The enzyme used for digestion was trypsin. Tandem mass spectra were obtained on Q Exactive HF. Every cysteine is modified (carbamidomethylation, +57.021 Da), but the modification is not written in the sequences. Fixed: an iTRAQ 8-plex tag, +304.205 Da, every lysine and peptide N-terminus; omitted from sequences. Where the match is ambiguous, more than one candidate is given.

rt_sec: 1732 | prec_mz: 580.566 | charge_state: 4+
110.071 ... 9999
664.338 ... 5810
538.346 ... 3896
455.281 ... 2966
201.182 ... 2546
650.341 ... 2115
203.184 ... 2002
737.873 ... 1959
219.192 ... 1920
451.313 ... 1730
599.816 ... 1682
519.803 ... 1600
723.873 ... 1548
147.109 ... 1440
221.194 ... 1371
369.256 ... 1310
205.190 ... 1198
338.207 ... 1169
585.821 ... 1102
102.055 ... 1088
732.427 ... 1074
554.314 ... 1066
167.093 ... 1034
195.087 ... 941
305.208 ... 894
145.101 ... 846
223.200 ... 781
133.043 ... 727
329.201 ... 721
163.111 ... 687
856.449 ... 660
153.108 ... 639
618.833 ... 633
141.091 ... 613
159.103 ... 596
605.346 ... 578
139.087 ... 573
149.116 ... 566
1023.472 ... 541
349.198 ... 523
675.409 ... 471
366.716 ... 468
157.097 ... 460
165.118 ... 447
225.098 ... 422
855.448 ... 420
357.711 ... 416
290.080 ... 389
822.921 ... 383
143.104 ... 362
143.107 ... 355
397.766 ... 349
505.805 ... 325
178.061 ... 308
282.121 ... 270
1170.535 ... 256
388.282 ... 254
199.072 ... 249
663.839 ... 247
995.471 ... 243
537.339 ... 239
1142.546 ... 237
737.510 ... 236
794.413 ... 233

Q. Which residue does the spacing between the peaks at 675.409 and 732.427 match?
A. The gap equals 57.018 and corresponds to glycine (G), which has a residue mass of 57.021.

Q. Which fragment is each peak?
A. 451.313 is y1 +K | 538.346 is y2 +S | 675.409 is y3 +H | 338.207 is y3 2+ | 732.427 is y4 +G | 366.716 is y4 2+ | 737.510 is b1 +K | 369.256 is b1 2+ | 397.766 is b2 2+ +G | 455.281 is b3 2+ +D | 519.803 is b4 2+ +E | 599.816 is b5 2+ +C | 664.338 is b6 2+ +E | 737.873 is b7 2+ +F | 794.413 is b8 2+ +L | 822.921 is b9 2+ +G | 329.201 is y3-H2O 2+ | 357.711 is y4-H2O 2+ | 167.093 is int. GH-CO | 195.087 is int. GH | 225.098 is int. HS | 290.080 is int. EC | 102.055 is E immonium | 110.071 is H immonium | 133.043 is C(cam) immonium | 305.208 is whole tag

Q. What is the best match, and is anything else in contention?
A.
  KGDECEFLGHSK (99%)

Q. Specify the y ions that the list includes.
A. y1, y2, y3 and y4.

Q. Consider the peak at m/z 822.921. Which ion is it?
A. For m/z 822.921, the assignment is b9 2+: the first 9 residues (KGDECEFLG), charge 2+.

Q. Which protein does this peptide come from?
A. Elongation factor Tu, mitochondrial (A0A8C2Y0N9), residues 286 to 297 (not unique: other genes encoding it, 1).